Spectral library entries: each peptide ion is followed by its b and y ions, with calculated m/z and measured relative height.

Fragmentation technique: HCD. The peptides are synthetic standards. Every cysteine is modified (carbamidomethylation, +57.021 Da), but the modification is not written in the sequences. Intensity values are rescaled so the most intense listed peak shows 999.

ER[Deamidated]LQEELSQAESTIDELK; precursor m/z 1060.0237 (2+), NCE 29
147.113 Th, 60 = y1
260.197 Th, 70 = y2
287.135 Th, 280 = b2
389.239 Th, 60 = y3
400.219 Th, 180 = b3
504.266 Th, 310 = y4
617.350 Th, 120 = y5
718.398 Th, 70 = y6
786.363 Th, 40 = b6
805.430 Th, 320 = y7
899.447 Th, 50 = b7
934.473 Th, 280 = y8
1005.510 Th, 619 = y9
1133.568 Th, 250 = y10
1220.600 Th, 999 = y11
1333.685 Th, 440 = y12
1462.727 Th, 390 = y13
1591.770 Th, 260 = y14
1719.828 Th, 70 = y15
1832.912 Th, 50 = y16

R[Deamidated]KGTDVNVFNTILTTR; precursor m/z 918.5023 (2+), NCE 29
175.119 Th, 10 = y1
276.167 Th, 30 = y2
286.187 Th, 40 = b2
377.214 Th, 80 = y3
490.298 Th, 90 = y4
559.283 Th, 50 = b5
603.382 Th, 20 = y5
704.430 Th, 20 = y6
818.473 Th, 110 = y7
839.960 Th, 999 = y15^2
871.463 Th, 10 = b8
965.541 Th, 340 = y8
1064.610 Th, 130 = y9
1178.653 Th, 290 = y10
1277.721 Th, 170 = y11
1392.748 Th, 70 = y12
1493.796 Th, 60 = y13
1550.817 Th, 320 = y14

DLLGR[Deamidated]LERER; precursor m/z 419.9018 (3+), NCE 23
175.119 Th, 10 = y1
229.118 Th, 150 = b2
351.698 Th, 10 = y5^2
430.241 Th, 10 = y6^2
458.752 Th, 490 = y7^2
515.294 Th, 999 = y8^2

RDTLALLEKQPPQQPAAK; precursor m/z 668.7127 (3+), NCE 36
147.113 Th, 100 = y1
218.150 Th, 110 = y2
272.135 Th, 30 = b2
289.187 Th, 30 = y3
335.698 Th, 10 = b6^2
370.208 Th, 90 = y7^2
386.240 Th, 340 = y4
392.240 Th, 10 = b7^2
418.735 Th, 270 = y8^2
486.267 Th, 50 = b4
514.298 Th, 40 = y5
557.304 Th, 210 = b5
584.838 Th, 310 = b10^2
633.364 Th, 50 = b11^2
670.388 Th, 430 = b6
739.410 Th, 260 = y7
745.920 Th, 50 = b13^2
783.472 Th, 330 = b7
809.949 Th, 50 = b14^2
836.462 Th, 999 = y8
912.515 Th, 440 = b8
964.521 Th, 10 = y9
1040.610 Th, 270 = b9
1092.616 Th, 20 = y10
1168.668 Th, 100 = b10

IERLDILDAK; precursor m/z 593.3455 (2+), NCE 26
147.113 Th, 160 = y1
218.150 Th, 819 = y2
243.134 Th, 30 = b2
333.177 Th, 100 = y3
399.235 Th, 20 = b3
446.261 Th, 30 = y4
472.282 Th, 80 = y8^2
484.774 Th, 80 = b8^2
512.319 Th, 10 = b4
536.803 Th, 10 = y9^2
559.345 Th, 120 = y5
627.346 Th, 190 = b5
674.372 Th, 20 = y6
740.430 Th, 80 = b6
787.456 Th, 20 = y7
853.514 Th, 110 = b7
968.541 Th, 999 = b8
1039.578 Th, 210 = b9

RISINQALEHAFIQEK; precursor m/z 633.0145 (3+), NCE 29
147.113 Th, 420 = y1
276.155 Th, 350 = y2
292.679 Th, 170 = b5^2
356.709 Th, 519 = b6^2
392.227 Th, 440 = b7^2
404.214 Th, 210 = y3
436.735 Th, 699 = y7^2
448.769 Th, 30 = b8^2
470.309 Th, 220 = b4
501.256 Th, 180 = y8^2
513.291 Th, 90 = b9^2
517.298 Th, 200 = y4
557.798 Th, 180 = y9^2
581.820 Th, 749 = b10^2
584.352 Th, 280 = b5
593.317 Th, 90 = y10^2
617.339 Th, 999 = b11^2
664.366 Th, 490 = y5
690.873 Th, 949 = b12^2
712.410 Th, 460 = b6
735.404 Th, 799 = y6
747.415 Th, 629 = b13^2
783.447 Th, 819 = b7
811.444 Th, 609 = b14^2
870.968 Th, 40 = y15^2
872.462 Th, 639 = y7
875.965 Th, 420 = b15^2
896.531 Th, 400 = b8
1001.505 Th, 529 = y8
1025.574 Th, 879 = b9
1114.589 Th, 290 = y9
1185.626 Th, 50 = y10